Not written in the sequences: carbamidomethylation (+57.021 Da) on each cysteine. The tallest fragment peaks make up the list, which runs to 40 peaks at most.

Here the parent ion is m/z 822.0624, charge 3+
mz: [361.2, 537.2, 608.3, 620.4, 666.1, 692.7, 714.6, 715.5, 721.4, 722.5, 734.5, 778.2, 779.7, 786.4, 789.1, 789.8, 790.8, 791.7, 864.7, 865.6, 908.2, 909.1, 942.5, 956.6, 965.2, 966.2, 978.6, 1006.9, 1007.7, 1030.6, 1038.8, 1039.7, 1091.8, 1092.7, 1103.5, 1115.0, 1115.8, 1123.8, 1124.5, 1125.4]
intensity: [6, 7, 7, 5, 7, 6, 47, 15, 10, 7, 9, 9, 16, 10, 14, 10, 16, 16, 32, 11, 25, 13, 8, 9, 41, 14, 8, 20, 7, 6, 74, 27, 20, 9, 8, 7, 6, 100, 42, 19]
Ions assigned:
y(5)+	537.2
y(6)+	608.3
y(18)+++	692.7
y(7)+	721.4
y(13)++	734.5
y(14)++	790.8
y(15)++	864.7
y(16)++	908.2
y(17)++	965.2
y(9)+	978.6
y(18)++	1038.8
y(20)++	1123.8
Best candidate: AM[Oxidation]GIM[Oxidation]NSFINDIFEKLASESSK
Confidence: high
Modified residues: oxidation on M2 and oxidation on M5 | Elemental formula: C106H170N26O37S2 | Monoisotopic mass: 2463.1662 Da | Matched intensity: 47% | Bonds covered: 11 of 21 | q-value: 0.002 | Measured neutral mass: 2463.165 Da | Residues the ladder does not order: A1-M2, G3-I4, N10-F13, E14-K15, S18-K22

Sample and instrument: Source organism: Arabidopsis thaliana. The protease here was trypsin. Instrument used: LTQ Orbitrap Velos. Fragments were measured at unit resolution, so match them within 0.5 m/z.